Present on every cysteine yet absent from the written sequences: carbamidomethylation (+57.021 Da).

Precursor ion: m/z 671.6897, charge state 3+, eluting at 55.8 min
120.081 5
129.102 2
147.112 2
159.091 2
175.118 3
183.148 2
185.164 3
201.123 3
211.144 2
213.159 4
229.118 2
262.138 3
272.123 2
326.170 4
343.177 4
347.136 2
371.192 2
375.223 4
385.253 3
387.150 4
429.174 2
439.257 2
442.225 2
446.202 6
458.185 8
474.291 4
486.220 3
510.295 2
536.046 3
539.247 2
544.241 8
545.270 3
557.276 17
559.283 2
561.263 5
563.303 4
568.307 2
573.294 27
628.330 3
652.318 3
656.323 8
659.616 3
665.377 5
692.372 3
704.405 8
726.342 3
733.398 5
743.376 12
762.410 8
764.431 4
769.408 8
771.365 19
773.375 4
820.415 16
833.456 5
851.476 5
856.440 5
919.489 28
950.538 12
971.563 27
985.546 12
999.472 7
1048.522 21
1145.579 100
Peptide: IVADGVDVVPEVW[Dioxidation]QVLDK [0.90]
Elemental formula: C91H145N21O30
Theoretical neutral mass: 2012.0466 Da
Intensity explained: 57%
Residues the ladder does not order: I1-V2, A3-V8, W13-Q14
Labelled peaks: y1-H2O 129.102 | y1 147.112 | imm W 159.091 | a2 185.164 | EV-CO internal 201.123 | b2 213.159 | EV internal 229.118 | y2 262.138 | DGV internal 272.123 | VPE internal 326.170 | W[Dioxidation]Q internal 347.136 | GVDV internal 371.192 | y3 375.223 | DGVD internal 387.150 | VW[Dioxidation]Q internal 446.202 | y4 474.291 | PEVW[Dioxidation] internal 544.241 | VW[Dioxidation]QV internal 545.270 | W[Dioxidation]QVL internal 559.283 | y9++ 573.294 | b8 769.408 | PEVW[Dioxidation]QV internal 771.365 | y6 820.415 | y7 919.489 | y8 1048.522 | y9 1145.579

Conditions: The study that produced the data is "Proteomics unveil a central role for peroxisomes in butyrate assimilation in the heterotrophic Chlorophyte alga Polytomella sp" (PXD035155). Sample from Polytomella sp. SAG 198.80. Experimental condition: strain: SAG 198.80; material: cells; medium: HBP medium with butyrate (1 gC/L); time: exponential growth phase. For digestion, trypsin was used. Note that the instrument was Q Exactive HF.